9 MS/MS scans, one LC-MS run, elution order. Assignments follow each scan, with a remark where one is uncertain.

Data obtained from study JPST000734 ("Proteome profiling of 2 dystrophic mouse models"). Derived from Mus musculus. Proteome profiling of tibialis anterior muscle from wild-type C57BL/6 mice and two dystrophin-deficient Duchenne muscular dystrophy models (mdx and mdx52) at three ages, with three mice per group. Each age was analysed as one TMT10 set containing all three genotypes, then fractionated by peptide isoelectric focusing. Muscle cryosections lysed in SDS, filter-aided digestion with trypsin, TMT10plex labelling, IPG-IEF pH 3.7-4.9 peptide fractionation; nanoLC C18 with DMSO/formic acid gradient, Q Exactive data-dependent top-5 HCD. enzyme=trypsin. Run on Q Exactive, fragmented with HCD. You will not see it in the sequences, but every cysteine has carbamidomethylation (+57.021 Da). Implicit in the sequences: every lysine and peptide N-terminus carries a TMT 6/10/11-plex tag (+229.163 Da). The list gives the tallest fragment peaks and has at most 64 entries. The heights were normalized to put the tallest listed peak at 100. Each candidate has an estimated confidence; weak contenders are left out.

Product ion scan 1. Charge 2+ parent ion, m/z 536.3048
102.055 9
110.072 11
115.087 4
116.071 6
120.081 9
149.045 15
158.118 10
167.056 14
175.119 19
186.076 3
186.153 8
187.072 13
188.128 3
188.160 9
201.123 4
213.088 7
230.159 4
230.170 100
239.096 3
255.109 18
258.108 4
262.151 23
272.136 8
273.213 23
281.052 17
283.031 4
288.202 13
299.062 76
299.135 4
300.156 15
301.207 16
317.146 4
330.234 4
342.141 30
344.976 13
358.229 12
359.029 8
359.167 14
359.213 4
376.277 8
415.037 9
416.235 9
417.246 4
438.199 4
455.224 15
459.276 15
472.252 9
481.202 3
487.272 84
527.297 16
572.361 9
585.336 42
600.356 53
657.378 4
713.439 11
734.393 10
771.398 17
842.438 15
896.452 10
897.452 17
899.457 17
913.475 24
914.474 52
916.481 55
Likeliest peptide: AGEILSD(-h2o)R
Confidence: 90%
Next best: n/a
Mods: dehydration on D7 | Mass error: +2.5 ppm
Labelled peaks: {"y1 +R": 175.12, "y2 +D(-h2o)": 272.14, "y3 +S": 359.17, "y4 +L": 472.25, "y5 +I": 585.34, "y7 +GE": 771.40, "b1 +A": 301.21, "b2 +G": 358.23, "b3 +E": 487.27, "b4 +I": 600.36, "b5 +L": 713.44, "y2-NH3": 255.11, "y3-NH3": 342.14, "y4-NH3": 455.22, "a1": 273.21, "a2": 330.23, "a3": 459.28, "a4": 572.36, "precursor-H2O^2": 527.30, "internal GEI": 300.16, "immonium E": 102.06, "tag ion": 230.17}

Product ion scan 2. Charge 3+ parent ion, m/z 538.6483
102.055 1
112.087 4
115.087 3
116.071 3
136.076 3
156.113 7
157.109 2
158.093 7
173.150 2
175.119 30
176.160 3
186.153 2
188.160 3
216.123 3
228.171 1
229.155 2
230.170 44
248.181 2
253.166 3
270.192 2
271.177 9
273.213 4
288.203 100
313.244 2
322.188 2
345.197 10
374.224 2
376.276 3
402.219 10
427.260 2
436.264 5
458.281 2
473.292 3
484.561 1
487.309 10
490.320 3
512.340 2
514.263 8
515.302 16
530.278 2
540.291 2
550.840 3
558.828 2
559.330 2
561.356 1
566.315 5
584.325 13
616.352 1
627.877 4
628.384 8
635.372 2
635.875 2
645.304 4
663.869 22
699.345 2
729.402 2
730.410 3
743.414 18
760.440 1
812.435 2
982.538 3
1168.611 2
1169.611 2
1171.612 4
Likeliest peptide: DGIIDKED(-h2o)LR
Confidence: 75%
Next best: DGIIDKE(-h2o)DLR 15%
These differ only in where the modification sits.
Labelled peaks (first sequence): {"y1 +R": 175.12, "y2 +L": 288.20, "y4 +ED(-h2o)": 514.26, "y5^2 +K": 436.26, "y9^2": 635.37, "b1 +D": 345.20, "b2 +G": 402.22, "b3 +I": 515.30, "b4 +I": 628.38, "b5 +D": 743.41, "b6^2 +K": 550.84, "b8^2 +ED(-h2o)": 663.87, "y1-H2O": 157.11, "y1-NH3": 158.09, "y2-H2O": 270.19, "y2-NH3": 271.18, "y5-H2O^2": 427.26, "a2": 374.22, "a3": 487.31, "internal DK": 473.29, "internal KED(-h2o)-H2O": 566.32, "internal KED(-h2o)": 584.33, "immonium E": 102.06, "immonium R-NH3": 112.09, "tag ion": 230.17}

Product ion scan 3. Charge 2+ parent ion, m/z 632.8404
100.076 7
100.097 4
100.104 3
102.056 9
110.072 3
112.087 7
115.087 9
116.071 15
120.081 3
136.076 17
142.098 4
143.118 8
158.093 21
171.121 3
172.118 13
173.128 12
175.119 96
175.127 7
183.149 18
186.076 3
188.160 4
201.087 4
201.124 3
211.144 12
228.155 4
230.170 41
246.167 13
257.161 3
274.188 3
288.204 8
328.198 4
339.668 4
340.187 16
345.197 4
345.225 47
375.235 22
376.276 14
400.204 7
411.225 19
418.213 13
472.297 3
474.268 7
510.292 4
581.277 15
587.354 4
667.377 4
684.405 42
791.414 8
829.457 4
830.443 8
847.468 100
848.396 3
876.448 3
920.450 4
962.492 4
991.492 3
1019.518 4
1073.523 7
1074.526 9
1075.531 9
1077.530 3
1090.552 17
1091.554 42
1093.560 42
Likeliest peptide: unknown

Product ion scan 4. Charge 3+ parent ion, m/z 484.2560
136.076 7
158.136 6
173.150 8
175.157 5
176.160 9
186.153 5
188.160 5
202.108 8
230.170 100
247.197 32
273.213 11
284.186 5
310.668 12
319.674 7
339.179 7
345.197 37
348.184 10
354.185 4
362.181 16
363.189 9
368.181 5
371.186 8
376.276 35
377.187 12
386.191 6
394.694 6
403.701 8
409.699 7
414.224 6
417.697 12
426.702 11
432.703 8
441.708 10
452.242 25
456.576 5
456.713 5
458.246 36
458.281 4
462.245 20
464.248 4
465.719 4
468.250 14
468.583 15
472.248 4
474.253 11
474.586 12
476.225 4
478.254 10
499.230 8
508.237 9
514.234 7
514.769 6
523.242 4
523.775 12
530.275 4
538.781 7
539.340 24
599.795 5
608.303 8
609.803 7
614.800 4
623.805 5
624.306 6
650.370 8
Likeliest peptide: DISLSEYK with a calcium ion in place of two protons (+37.947 Da) (unlocalised)
Confidence: 90%
Next best: n/a
Labelled peaks: {"y1 +K": 376.28, "y2 +Y": 539.34, "b1 +D": 345.20, "b2 +I": 458.28, "precursor-H2O^3": 478.25, "immonium Y": 136.08, "tag ion": 230.17}

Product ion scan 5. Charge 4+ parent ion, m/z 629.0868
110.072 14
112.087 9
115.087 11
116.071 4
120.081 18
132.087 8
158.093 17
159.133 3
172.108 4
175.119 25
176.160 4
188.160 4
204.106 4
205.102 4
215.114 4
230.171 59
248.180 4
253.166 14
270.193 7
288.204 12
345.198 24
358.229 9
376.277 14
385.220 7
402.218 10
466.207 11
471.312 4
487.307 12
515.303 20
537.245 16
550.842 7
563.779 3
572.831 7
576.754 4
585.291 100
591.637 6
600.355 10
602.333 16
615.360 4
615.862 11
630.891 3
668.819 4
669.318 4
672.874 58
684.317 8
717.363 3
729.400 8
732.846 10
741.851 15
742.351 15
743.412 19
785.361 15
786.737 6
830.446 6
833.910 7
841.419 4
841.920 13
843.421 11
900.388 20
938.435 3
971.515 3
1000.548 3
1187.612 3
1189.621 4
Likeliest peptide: DGIIDKEDLRDTFAAM(diox)GR
Confidence: 85%
Next best: n/a
Mods: dioxidation on M16 | Mass error: +7.3 ppm
Labelled peaks: {"y1 +R": 175.12, "y4 +AM(diox)G": 466.21, "y5 +A": 537.25, "y6 +F": 684.32, "y7 +T": 785.36, "y8 +D": 900.39, "y10^2 +LR": 585.29, "b1 +D": 345.20, "b2 +G": 402.22, "b3 +I": 515.30, "b5 +ID": 743.41, "b6^2 +K": 550.84, "b7^2 +E": 615.36, "b8^2 +D": 672.87, "y1-NH3": 158.09, "y2-NH3": 215.11, "a3": 487.31, "internal LR": 270.19, "internal DLR": 385.22, "internal DKE": 602.33, "internal DKED": 717.36, "immonium R-NH3": 112.09, "immonium F": 120.08, "tag ion": 230.17}

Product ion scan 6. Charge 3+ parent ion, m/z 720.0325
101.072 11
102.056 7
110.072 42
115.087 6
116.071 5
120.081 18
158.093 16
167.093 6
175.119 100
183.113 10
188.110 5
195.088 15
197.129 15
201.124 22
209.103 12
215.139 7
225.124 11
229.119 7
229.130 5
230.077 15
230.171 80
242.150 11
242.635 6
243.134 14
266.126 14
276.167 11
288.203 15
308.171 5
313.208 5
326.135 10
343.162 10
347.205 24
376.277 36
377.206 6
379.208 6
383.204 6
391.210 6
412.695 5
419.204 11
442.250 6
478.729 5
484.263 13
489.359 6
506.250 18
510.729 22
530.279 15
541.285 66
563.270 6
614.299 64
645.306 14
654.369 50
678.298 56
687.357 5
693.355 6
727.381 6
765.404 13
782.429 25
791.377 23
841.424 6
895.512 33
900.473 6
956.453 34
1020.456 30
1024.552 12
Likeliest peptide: M(ox)EGDLNDLELQLGHATR picked at isotope +1
Confidence: 99%
Next best: n/a
Mods: oxidation on M1
Labelled peaks: {"y1 +R": 175.12, "y2 +T": 276.17, "y3 +A": 347.21, "y4 +H": 484.26, "y4^2": 242.64, "y5 +G": 541.29, "y6 +L": 654.37, "y7 +Q": 782.43, "y8 +L": 895.51, "y9 +E": 1024.55, "b1 +M(ox)": 377.21, "b2 +E": 506.25, "b3 +G": 563.27, "b4 +D": 678.30, "b5 +L": 791.38, "b7 +ND": 1020.46, "y1-NH3": 158.09, "y7-NH3": 765.40, "y7-NH3^2": 383.20, "b2-CH4SO": 442.25, "b4-CH4SO": 614.30, "b5-CH4SO": 727.38, "b6-CH4SO": 841.42, "b7-CH4SO": 956.45, "internal GH-CO": 167.09, "internal GH": 195.09, "internal DL-CO": 201.12, "internal HA": 209.10, "internal LE-CO": 215.14, "internal LE-H2O": 225.12, "internal DL": 229.12, "internal ND": 230.08, "internal LQ": 242.15, "internal LE": 243.13, "internal GHA": 266.13, "internal LGH": 308.17, "internal DLN": 343.16, "internal LGHA": 379.21, "immonium Q": 101.07, "immonium E": 102.06, "immonium H": 110.07, "tag ion": 230.17}

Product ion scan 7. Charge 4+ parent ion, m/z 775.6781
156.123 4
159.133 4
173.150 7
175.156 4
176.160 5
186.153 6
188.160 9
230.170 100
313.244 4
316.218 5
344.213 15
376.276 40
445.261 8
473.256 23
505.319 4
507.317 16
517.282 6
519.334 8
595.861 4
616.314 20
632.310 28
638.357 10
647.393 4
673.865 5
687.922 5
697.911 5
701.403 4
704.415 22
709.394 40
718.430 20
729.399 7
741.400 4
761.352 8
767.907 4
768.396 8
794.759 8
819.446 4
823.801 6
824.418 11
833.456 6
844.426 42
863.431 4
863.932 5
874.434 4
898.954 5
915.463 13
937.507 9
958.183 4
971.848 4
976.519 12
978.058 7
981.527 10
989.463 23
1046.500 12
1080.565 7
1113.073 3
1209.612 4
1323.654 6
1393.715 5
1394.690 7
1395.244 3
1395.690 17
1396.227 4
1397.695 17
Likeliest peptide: GTEDELDKYSEALKDAQE(me)K
Confidence: 90%
Next best: n/a
Mods: methylation on E18 | Mass error: +1.2 ppm
Labelled peaks: {"y1 +K": 376.28, "y2 +E(me)": 519.33, "y3 +Q": 647.39, "y4 +A": 718.43, "y5 +D": 833.46, "y6^2 +K": 595.86, "y8^2 +AL": 687.92, "y12^3": 704.42, "b3 +GTE": 517.28, "b4 +D": 632.31, "b5 +E": 761.35, "b6 +L": 874.43, "b7 +D": 989.46, "b8^2 +K": 673.87, "b11^2 +YSE": 863.43, "b12^2 +A": 898.95, "b15^3 +LKD": 794.76, "y4-NH3": 701.40, "tag ion": 230.17, "b11^2 M+1": 863.93}

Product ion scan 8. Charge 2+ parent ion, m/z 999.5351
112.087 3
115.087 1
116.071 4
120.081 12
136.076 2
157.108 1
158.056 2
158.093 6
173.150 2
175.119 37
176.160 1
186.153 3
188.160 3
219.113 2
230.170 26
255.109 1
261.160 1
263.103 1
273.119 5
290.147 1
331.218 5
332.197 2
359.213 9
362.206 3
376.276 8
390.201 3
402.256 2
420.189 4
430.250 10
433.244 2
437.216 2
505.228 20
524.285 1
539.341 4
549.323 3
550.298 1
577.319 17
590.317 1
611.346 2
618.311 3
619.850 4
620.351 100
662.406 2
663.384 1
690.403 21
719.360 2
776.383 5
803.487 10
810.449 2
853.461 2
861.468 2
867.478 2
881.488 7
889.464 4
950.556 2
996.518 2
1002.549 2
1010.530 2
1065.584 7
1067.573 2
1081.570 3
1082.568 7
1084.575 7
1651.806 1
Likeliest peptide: CDITGLIEGQE(me)YK
Confidence: 75%
Next best: CDITGLIE(me)GQEYK 10%
These differ only in where the modification sits.
Labelled peaks (first sequence): {"y1 +K": 376.28, "y2 +Y": 539.34, "y4 +QE(me)": 810.45, "y5 +G": 867.48, "y6 +E": 996.52, "b1 +C": 390.20, "b2 +D": 505.23, "b3 +I": 618.31, "b4 +T": 719.36, "b5 +G": 776.38, "b6 +L": 889.46, "b7 +I": 1002.55, "a1": 362.21, "a3": 590.32, "a6": 861.47, "immonium Y": 136.08, "tag ion": 230.17}

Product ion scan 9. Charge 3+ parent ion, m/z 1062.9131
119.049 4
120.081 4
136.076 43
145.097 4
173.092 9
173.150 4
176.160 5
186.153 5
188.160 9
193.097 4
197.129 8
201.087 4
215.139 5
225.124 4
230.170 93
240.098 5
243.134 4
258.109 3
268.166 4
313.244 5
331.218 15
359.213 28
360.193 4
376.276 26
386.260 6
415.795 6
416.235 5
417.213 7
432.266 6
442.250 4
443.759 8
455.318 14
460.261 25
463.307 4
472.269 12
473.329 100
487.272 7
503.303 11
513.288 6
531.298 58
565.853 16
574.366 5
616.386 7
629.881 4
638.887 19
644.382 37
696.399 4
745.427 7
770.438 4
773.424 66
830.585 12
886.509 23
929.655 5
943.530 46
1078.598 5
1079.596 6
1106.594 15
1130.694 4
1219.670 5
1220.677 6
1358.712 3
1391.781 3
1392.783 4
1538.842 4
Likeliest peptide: ETAIELGYLTAEQFDEW(diox)VKPK
Confidence: 90%
Next best: n/a
Mods: dioxidation on W17 | Mass error: +2.2 ppm
Labelled peaks: {"y1 +K": 376.28, "y2 +P": 473.33, "y3 +K": 830.59, "y3^2": 415.80, "y4 +V": 929.66, "y5^2 +W(diox)": 574.37, "y6^2 +E": 638.89, "y7^2 +D": 696.40, "b1 +E": 359.21, "b2 +T": 460.26, "b3 +A": 531.30, "b4 +I": 644.38, "b5 +E": 773.42, "b6 +L": 886.51, "b7 +G": 943.53, "b8 +Y": 1106.59, "b9 +L": 1219.67, "y2-H2O": 455.32, "y5-NH3": 1130.69, "y5-NH3^2": 565.85, "y6-H2O^2": 629.88, "b2-H2O": 442.25, "b3-H2O": 513.29, "a1": 331.22, "a2": 432.27, "a3": 503.30, "a4": 616.39, "a5": 745.43, "a8": 1078.60, "internal TA-CO": 145.10, "internal TA": 173.09, "internal LT-H2O": 197.13, "internal AE": 201.09, "internal LT": 215.14, "internal IE-H2O": 225.12, "internal EQ-H2O": 240.10, "internal IE": 243.13, "internal EQ": 258.11, "immonium F": 120.08, "immonium Y": 136.08, "tag ion": 230.17, "a8 M+1": 1079.60, "b9 M+1": 1220.68}